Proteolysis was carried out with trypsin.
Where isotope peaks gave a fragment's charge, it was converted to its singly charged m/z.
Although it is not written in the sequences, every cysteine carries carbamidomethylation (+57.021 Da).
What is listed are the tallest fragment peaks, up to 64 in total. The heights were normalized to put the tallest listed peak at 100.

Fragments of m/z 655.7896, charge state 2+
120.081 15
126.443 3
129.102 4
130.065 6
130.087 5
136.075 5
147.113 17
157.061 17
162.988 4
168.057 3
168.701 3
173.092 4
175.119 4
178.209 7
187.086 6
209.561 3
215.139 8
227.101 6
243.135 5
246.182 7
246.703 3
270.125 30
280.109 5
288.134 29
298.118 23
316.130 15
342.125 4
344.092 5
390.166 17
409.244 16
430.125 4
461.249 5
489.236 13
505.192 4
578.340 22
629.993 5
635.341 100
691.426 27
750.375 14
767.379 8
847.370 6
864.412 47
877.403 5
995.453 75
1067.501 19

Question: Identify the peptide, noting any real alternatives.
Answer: {"EWMNDPEYVK": "99%"}

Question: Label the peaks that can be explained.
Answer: 129.10 = y1-H2O | 130.09 = y1-NH3 | 136.08 = immonium Y | 147.11 = y1 | 227.10 = int PE | 246.18 = y2 | 288.13 = a2 | 298.12 = b2-H2O | 316.13 = b2 | 390.17 = int PEY | 409.24 = y3 | 489.24 = int PEYV | 505.19 = int DPEY | 635.34 = y5 | 750.38 = y6 | 864.41 = y7 | 995.45 = y8

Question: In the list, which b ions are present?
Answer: b2.

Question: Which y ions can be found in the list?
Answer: y1, y2, y3, y5, y6, y7 and y8.

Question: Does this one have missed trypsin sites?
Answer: It has none.